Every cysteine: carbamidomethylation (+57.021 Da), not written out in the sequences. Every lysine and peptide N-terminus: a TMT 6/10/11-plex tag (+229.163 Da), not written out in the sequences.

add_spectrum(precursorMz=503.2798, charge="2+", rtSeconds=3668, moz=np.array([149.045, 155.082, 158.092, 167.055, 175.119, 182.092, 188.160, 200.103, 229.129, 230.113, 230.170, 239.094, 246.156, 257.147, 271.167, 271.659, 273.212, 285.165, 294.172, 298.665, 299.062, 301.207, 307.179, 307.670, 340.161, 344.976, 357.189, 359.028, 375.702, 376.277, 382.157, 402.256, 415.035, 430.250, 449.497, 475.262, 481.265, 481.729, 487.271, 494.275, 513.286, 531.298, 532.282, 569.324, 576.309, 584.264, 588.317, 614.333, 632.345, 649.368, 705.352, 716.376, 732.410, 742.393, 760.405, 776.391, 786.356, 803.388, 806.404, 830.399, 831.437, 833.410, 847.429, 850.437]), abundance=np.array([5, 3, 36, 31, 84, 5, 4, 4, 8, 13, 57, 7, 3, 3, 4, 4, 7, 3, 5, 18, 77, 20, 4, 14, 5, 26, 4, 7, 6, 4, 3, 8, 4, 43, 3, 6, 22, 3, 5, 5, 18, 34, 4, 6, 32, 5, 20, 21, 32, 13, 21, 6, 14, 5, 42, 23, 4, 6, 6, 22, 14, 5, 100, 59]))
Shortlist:
#1 AETTQAR | almost certain
Formula: C38[13C]4H73N12[15N]O15
Matched intensity: 49%
Protein's organism: Homo sapiens
Observed mass: 1004.545 Da
Residues the ladder does not order: none
Ion assignments: 175.119 = y1 | 230.170 = tag ion | 430.250 = b2 | 760.405 = b5 | 158.092 = y1-NH3 | 531.298 = b3 | 576.309 = y5 | 632.345 = b4 | 705.352 = y6 | 614.333 = b4-H2O | 301.207 = b1 | 513.286 = b3-H2O | 732.410 = a5 | 831.437 = b6 | 230.113 = internal TQ | 229.129 = y2-NH3 | 402.256 = a2 | 273.212 = a1 | 475.262 = y4 | 494.275 = prec-H2O^2 | 742.393 = b5-H2O | 200.103 = internal QA | 357.189 = y3-NH3 | 246.156 = y2

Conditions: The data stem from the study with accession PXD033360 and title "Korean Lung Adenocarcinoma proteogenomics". Species of origin: Homo sapiens. The sample: material: lung tissue; clinical group: never-smoker lung adenocarcinoma without EGFR or ALK alteration; extract: tryptic peptides, high-pH reversed-phase fraction, global proteome; fraction: 12. Proteins were proteolysed with trypsin. The instrument in this experiment was Q Exactive; ions were fragmented by HCD.